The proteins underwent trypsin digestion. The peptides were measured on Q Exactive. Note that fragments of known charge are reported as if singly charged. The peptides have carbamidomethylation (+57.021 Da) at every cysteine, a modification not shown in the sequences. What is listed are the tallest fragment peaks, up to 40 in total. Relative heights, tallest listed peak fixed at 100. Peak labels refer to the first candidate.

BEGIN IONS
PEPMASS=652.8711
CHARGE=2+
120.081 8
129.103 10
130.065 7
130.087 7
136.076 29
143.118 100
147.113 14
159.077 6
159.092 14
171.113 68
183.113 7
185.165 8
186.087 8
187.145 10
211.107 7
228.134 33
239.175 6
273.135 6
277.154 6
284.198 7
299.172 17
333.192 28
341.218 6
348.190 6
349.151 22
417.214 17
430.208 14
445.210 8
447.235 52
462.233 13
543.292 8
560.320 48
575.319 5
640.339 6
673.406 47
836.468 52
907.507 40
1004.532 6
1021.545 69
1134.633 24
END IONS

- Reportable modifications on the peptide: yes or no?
  No, none to report.

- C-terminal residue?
  Lysine, written K.

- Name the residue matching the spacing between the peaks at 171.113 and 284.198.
  Between the peaks lies a gap of 113.085, matching leucine or isoleucine (L/I), for which the residue mass is 113.084.

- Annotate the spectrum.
  147.113: y1 +K
333.192: y2 +W
447.235: y3 +N
560.320: y4 +L
673.406: y5 +L
836.468: y6 +Y
907.507: y7 +A
1021.545: y8 +N
1134.633: y9 +I
171.113: b2 +AV
284.198: b3 +I
129.103: y1-H2O
130.087: y1-NH3
430.208: y3-NH3
543.292: y4-NH3
143.118: a2
186.087: int NA
228.134: int IN
277.154: int YL
299.172: int INA
341.218: int LLN
348.190: int AYL
349.151: int NAY
462.233: int INAY
136.076: Imm-Y
159.092: Imm-W

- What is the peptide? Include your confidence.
  AVINAYLLNWK (prob. 0.99)

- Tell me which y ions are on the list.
  y1, y2, y3, y4, y5, y6, y7, y8 and y9.

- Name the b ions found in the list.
  b2 and b3.